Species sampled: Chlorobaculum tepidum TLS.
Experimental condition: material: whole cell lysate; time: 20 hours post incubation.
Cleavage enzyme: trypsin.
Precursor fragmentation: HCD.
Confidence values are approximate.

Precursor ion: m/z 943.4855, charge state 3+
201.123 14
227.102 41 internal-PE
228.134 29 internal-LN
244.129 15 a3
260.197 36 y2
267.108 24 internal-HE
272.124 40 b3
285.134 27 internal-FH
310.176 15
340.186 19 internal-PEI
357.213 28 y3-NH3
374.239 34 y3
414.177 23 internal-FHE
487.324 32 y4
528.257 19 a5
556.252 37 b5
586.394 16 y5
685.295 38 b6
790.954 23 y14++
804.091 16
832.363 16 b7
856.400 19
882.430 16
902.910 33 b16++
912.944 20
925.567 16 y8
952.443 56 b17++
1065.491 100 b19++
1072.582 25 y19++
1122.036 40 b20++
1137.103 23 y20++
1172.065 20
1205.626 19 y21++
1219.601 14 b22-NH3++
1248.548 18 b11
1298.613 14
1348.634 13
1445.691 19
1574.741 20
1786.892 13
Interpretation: DGVFHEFSTIDGVREDVPEIVLNLK
Reliability: very strong, 99%
Modifications: none; Elemental formula: C127H198N32O41; Calculated mass: 2827.4392 Da; Error: -1.6 ppm; Matched intensity: 81%; Bonds covered: 13 of 24; Termini: one end was not made by the enzyme